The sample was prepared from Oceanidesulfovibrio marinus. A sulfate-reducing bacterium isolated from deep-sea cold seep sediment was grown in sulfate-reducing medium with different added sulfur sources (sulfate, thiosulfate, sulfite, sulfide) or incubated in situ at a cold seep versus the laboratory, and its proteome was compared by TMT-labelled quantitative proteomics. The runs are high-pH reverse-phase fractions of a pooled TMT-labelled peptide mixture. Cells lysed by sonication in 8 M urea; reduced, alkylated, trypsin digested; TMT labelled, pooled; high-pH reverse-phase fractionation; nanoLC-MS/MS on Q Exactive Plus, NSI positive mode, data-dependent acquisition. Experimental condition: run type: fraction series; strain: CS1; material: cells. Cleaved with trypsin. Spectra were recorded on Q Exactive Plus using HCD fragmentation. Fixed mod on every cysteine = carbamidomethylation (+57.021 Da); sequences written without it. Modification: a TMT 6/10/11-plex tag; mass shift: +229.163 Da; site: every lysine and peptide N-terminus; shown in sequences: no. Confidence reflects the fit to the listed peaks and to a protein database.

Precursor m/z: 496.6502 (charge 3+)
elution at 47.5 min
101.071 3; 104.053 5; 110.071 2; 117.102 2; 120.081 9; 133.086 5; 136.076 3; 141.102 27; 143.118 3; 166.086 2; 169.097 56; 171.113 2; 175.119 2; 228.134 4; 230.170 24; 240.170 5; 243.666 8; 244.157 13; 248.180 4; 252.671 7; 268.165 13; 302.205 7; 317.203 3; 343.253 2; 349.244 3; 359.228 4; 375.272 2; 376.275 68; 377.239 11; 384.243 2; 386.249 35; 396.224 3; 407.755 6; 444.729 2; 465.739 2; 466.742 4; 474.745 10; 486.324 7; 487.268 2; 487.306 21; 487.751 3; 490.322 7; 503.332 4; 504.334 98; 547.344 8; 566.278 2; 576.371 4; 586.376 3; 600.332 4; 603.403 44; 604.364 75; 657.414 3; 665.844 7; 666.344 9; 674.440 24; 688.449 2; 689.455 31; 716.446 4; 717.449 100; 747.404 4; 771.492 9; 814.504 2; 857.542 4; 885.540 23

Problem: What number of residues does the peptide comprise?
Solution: It has 10 residues.

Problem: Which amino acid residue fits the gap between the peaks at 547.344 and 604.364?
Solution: Observed difference: 57.020. Matching residue: glycine (G). Residue mass: 57.021.

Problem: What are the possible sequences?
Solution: FLGGLPAVQK, probability 0.99

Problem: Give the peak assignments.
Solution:
b5	717.449
y2	504.334
b4	604.364
y1	376.275
internal PA	169.097
y3	603.403
y5(2+)	386.249
a5	689.455
internal PA-28	141.102
y4	674.440
intact tag	230.170
b7	885.540
y2-17	487.306
internal GLP	268.165
y2-17(2+)	244.157
b1	377.239
y5	771.492
F immonium	120.081
b3	547.344
y3(2+)	302.205
y2(2+)	252.671
y2-18	486.324
b2	490.322
a4	576.371
internal VQ	228.134
a7	857.542
a1	349.244
Q immonium	101.071
y3-17	586.376
internal PAVQ	396.224
y4-17	657.414
internal LG-28	143.118
b6	814.504
internal LG	171.113